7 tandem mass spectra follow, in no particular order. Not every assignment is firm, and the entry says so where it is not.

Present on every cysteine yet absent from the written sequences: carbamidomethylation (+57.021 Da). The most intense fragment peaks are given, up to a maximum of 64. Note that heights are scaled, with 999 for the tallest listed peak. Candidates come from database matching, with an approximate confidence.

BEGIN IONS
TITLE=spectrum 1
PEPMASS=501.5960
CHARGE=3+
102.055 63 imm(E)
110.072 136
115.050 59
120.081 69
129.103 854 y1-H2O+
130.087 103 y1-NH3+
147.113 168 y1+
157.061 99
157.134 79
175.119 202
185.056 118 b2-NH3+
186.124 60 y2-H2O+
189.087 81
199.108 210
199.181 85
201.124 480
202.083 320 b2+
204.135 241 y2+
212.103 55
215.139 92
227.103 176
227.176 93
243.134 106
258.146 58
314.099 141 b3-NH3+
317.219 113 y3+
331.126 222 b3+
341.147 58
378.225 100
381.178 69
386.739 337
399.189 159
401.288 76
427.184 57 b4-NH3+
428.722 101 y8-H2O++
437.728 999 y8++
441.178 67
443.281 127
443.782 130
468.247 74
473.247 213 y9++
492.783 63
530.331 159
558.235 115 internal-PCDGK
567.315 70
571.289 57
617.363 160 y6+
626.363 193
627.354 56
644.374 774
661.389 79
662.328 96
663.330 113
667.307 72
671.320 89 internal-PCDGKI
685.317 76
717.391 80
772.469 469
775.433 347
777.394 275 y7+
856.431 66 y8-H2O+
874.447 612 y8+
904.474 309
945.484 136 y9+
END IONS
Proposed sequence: SNELLAPCDGKIGK picked at isotope +1
ID confidence: very high, 99%
Alternatives: none

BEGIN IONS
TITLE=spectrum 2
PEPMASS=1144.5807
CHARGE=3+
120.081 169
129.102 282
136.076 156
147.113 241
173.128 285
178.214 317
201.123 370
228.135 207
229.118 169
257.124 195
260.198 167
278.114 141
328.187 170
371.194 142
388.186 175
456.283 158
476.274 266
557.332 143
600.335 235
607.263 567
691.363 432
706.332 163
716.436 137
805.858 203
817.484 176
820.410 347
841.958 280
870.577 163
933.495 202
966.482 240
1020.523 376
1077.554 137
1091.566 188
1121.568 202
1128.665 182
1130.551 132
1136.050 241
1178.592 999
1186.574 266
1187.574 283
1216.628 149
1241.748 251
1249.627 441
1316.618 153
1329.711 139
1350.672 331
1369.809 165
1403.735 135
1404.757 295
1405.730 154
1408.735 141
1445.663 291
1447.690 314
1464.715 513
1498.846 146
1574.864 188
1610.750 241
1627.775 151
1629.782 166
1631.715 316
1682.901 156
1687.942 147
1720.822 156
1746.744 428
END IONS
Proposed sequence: no confident match

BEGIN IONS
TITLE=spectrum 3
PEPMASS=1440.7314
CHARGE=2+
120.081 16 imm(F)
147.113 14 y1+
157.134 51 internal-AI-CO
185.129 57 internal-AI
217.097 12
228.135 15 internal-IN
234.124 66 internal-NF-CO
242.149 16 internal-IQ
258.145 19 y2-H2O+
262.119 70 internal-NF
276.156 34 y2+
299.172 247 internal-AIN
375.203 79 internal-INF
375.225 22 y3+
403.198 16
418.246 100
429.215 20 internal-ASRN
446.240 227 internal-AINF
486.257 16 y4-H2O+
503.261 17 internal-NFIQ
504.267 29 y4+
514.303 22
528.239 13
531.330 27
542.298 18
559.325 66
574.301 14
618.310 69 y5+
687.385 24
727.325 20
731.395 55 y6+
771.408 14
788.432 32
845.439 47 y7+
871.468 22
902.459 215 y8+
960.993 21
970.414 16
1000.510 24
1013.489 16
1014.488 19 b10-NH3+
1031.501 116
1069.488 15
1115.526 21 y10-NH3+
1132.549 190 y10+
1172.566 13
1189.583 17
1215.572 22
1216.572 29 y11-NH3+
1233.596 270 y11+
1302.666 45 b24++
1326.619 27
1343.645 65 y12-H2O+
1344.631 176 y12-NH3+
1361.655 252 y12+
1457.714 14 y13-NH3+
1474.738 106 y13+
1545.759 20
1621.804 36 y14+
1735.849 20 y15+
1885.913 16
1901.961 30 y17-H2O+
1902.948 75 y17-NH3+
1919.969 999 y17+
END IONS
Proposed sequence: SQASRNTSKAINFIQTTEGNLNEVEK picked at isotope +1
ID confidence: high, 90%
Alternatives: none

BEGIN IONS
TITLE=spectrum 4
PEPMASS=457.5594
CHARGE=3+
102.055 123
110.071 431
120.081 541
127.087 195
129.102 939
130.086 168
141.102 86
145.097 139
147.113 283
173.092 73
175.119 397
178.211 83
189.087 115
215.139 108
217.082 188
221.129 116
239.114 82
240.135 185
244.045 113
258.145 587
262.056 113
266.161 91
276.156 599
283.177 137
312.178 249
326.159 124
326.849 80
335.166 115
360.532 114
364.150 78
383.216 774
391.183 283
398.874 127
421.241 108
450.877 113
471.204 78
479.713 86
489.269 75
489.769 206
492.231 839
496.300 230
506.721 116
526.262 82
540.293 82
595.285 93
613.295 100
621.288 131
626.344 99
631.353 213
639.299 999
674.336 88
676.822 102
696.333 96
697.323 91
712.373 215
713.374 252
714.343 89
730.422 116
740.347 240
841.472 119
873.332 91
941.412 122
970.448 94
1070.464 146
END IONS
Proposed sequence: unknown

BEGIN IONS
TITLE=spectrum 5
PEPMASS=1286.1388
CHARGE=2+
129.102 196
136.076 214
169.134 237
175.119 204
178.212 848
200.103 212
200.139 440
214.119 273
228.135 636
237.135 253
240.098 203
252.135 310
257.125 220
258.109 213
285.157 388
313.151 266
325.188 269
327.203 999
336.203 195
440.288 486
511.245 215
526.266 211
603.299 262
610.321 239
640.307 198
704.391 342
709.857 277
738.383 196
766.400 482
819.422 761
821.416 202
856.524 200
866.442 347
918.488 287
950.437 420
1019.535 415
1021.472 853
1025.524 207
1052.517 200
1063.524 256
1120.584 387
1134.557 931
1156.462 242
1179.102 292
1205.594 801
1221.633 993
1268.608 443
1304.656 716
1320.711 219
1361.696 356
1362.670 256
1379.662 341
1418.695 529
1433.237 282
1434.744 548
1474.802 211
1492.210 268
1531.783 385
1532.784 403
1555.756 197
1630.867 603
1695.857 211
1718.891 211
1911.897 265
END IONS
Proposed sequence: no confident match

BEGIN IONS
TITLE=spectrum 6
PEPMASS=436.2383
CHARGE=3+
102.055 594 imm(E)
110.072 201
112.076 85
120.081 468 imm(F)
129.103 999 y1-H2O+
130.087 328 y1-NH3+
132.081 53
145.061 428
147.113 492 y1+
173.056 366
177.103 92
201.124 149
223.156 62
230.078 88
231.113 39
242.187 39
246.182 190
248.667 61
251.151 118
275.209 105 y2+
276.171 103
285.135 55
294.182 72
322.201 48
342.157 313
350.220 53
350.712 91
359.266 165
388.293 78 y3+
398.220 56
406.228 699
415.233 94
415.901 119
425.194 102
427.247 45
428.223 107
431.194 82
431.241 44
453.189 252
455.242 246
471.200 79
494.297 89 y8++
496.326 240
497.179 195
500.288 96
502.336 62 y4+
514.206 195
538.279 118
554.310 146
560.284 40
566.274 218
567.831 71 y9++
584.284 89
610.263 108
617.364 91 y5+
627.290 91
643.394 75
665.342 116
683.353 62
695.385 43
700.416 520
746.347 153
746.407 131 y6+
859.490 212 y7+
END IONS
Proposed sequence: [+42.0106]-EFKIEDNLKK picked at isotope +1
ID confidence: high, 90%
Alternatives: none

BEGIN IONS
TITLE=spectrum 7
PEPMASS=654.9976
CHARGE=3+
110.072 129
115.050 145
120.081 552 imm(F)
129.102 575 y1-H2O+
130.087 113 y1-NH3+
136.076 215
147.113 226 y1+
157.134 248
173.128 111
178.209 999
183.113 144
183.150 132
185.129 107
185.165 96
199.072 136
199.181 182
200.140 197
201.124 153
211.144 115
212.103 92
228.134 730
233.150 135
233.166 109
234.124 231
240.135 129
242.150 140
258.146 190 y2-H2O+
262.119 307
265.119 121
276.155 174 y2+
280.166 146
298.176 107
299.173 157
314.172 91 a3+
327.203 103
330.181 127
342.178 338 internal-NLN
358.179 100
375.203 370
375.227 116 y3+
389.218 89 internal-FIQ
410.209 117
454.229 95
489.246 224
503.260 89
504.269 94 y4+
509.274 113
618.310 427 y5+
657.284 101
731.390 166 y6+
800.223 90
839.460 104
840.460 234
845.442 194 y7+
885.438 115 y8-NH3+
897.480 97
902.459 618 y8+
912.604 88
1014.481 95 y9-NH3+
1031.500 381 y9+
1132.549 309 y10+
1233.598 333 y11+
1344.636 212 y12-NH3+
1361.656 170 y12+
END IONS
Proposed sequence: [+42.0106]-AIN[+0.9840]FIQTTEGNLNEVEK
ID confidence: high, 90%
Alternatives: none

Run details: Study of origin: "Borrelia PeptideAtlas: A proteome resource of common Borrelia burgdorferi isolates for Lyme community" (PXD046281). The biological material was derived from Borreliella burgdorferi. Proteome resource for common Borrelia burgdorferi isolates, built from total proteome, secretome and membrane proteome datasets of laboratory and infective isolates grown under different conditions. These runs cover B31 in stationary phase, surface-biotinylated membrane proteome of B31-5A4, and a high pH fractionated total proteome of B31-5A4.